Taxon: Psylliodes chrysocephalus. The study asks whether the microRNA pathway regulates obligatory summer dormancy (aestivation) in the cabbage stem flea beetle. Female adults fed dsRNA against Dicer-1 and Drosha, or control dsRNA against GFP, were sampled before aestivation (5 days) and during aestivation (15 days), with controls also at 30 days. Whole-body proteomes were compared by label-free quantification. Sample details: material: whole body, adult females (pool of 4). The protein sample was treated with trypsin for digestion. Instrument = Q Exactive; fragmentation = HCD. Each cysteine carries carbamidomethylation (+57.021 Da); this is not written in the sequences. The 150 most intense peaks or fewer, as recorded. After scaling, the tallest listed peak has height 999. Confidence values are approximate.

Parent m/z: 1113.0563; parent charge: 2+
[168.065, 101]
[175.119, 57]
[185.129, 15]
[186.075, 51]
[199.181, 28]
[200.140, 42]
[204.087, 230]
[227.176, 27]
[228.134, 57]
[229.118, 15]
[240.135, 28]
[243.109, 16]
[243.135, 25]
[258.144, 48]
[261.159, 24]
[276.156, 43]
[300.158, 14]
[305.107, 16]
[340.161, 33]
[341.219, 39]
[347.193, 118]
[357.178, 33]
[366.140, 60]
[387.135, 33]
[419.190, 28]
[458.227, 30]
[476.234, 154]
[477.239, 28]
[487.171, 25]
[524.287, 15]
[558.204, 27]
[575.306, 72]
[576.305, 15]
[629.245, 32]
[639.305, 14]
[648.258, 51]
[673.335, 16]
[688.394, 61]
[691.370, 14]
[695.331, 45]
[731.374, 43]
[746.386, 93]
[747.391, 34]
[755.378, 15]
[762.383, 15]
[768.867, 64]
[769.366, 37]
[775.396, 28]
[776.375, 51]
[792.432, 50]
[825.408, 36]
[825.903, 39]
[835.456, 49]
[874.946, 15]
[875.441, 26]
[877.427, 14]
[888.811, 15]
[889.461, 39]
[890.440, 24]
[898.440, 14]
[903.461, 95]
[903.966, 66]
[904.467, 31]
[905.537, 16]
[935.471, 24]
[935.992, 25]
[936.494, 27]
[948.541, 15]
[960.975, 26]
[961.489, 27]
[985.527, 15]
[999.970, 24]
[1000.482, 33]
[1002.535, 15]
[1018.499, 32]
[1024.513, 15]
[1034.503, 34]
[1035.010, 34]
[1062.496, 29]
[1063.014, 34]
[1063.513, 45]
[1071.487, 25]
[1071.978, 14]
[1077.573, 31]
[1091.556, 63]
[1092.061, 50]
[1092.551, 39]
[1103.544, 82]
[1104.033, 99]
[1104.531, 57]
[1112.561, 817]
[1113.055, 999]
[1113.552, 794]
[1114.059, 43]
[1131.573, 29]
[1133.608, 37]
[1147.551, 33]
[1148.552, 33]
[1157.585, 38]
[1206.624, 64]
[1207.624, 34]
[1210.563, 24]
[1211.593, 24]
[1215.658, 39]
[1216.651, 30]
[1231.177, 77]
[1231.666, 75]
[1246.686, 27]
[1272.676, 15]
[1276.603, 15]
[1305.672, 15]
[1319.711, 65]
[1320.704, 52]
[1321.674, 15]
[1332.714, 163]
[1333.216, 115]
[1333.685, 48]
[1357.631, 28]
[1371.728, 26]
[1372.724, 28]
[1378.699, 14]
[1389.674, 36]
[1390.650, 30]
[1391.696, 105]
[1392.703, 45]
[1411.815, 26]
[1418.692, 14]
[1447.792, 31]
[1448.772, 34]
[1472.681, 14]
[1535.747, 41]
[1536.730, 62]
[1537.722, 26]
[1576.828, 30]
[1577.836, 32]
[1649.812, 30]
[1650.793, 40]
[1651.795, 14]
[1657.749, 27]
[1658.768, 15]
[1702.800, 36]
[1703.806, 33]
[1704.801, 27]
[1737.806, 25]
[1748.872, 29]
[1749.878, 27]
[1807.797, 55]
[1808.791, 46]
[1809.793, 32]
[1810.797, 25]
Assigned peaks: y1 +R 175.119; y4 +YVS 524.287; y5 +D 639.305; y6 +H 776.375; y7 +L 889.461; y8 +I 1002.535; y9 +E 1131.573; y11 +PY 1391.696; y13 +GS 1535.747; y14 +D 1650.793; y15 +S 1737.806; y17 2+ +NF 999.970; b2 +LL 227.176; b3 +N 341.219; y8-NH3 985.527; a2 199.181; precursor 2+ 1113.055; precursor 2+ M+1 1113.552; precursor 2+ M+2 1114.059; y11 M+1 1392.703; y14 M+1 1651.795
Top hit: LLNFSDGSPYEILHDYVSR
Confidence: 0.90
PTMs: none
Formula: C101H149N25O32
Error: +8.1 ppm
Bond coverage: 13 of 18
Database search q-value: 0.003
Protein's organism: Psylliodes chrysocephalus